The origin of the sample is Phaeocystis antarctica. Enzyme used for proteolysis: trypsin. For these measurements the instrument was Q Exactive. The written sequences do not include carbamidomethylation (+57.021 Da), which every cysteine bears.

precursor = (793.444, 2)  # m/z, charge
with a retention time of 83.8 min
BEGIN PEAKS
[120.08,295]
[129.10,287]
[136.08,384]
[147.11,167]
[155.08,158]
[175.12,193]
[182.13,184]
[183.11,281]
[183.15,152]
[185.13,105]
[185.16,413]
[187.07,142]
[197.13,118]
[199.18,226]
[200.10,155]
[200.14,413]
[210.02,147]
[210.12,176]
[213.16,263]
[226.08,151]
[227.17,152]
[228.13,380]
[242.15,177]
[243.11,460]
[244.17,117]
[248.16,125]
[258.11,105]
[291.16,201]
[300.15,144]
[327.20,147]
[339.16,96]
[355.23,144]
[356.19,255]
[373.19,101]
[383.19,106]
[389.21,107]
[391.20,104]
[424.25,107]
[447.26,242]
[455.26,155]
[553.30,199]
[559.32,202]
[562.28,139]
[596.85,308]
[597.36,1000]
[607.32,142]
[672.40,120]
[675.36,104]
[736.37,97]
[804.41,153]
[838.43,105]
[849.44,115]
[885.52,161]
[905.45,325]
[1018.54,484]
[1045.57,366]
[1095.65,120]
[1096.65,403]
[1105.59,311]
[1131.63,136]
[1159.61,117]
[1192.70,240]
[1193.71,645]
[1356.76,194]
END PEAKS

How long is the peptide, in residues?
Number of residues: 15.

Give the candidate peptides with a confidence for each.
  IVNQILTEIDGVGSK, 99%

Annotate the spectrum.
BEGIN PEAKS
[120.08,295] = ?
[129.10,287] = y1-H2O
[136.08,384] = ?
[147.11,167] = y1
[155.08,158] = ?
[175.12,193] = ?
[182.13,184] = ?
[183.11,281] = ?
[183.15,152] = ?
[185.13,105] = ?
[185.16,413] = a2
[187.07,142] = ?
[197.13,118] = ?
[199.18,226] = ?
[200.10,155] = ?
[200.14,413] = ?
[210.02,147] = ?
[210.12,176] = ?
[213.16,263] = b2
[226.08,151] = ?
[227.17,152] = ?
[228.13,380] = ?
[242.15,177] = ?
[243.11,460] = ?
[244.17,117] = ?
[248.16,125] = ?
[258.11,105] = ?
[291.16,201] = y3
[300.15,144] = ?
[327.20,147] = b3
[339.16,96] = ?
[355.23,144] = ?
[356.19,255] = int NQI
[373.19,101] = ?
[383.19,106] = ?
[389.21,107] = ?
[391.20,104] = ?
[424.25,107] = ?
[447.26,242] = y5
[455.26,155] = b4
[553.30,199] = ?
[559.32,202] = ?
[562.28,139] = y6
[596.85,308] = ?
[597.36,1000] = ?
[607.32,142] = ?
[672.40,120] = ?
[675.36,104] = y7
[736.37,97] = ?
[804.41,153] = y8
[838.43,105] = ?
[849.44,115] = ?
[885.52,161] = ?
[905.45,325] = y9
[1018.54,484] = y10
[1045.57,366] = ?
[1095.65,120] = ?
[1096.65,403] = ?
[1105.59,311] = ?
[1131.63,136] = y11
[1159.61,117] = ?
[1192.70,240] = ?
[1193.71,645] = ?
[1356.76,194] = ?
END PEAKS
Probable second peptide in the scan: QVYPPINVLPSLSR (2+), giving 175.12 = y1, 228.13 = b2, 391.20 = b3, 559.32 = y5, 672.40 = y6, 885.52 = y8, 1095.65 = y10, 1192.70 = y11